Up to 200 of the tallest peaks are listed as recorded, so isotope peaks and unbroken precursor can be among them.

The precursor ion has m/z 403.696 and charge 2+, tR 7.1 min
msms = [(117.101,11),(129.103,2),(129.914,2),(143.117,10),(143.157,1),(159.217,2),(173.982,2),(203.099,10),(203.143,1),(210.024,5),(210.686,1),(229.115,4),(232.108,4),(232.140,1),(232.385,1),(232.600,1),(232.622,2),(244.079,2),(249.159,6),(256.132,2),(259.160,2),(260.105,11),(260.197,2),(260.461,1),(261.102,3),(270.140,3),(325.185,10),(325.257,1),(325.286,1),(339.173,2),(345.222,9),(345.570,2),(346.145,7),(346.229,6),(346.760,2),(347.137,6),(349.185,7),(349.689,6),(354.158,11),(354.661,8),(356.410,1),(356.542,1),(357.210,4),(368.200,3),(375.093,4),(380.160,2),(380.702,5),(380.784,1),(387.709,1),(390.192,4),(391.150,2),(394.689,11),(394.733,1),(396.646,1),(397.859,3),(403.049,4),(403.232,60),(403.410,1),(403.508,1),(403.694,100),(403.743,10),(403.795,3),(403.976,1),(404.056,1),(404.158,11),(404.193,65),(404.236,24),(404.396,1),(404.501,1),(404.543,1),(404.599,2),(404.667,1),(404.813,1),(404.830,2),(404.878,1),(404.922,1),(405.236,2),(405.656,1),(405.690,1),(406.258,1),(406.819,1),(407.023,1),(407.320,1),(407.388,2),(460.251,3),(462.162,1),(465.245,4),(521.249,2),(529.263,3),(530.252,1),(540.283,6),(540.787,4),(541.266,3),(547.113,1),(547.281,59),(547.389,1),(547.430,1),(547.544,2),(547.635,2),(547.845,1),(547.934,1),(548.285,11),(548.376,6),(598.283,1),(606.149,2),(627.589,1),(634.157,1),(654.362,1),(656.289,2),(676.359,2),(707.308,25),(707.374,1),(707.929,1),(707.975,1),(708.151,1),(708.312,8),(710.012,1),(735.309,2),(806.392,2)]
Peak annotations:
- 229.12: int(DI)
- 232.11: a2
- 232.14: y2
- 260.11: b2
- 345.22: y3
- 347.14: b3
- 354.16: y6(2+)
- 354.66: y6(2+) iso1
- 394.69: p-H2O(2+)
- 403.69: p(2+)
- 460.25: y4
- 462.16: b4
- 530.25: y5-NH3
- 547.28: y5
- 707.31: y6
Interpretation: VC(+57.02)SDIGR [secure]
Monoisotopic mass: 805.3752 Da | Backbone bonds with an ion: 5 of 6 | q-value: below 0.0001 | Protein match: Glutathione hydrolase 5 proenzyme (GGT5, P36269) | Residues: 52-58 | Observed mass: 805.377 Da

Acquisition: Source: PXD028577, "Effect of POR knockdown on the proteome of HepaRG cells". Sample organism: Homo sapiens. Sample conditions: strain: HepaRG; material: differentiated HepaRG cells. Peptides were generated by digestion with trypsin. The instrument used was 6550 iFunnel Q-TOF LC/MS.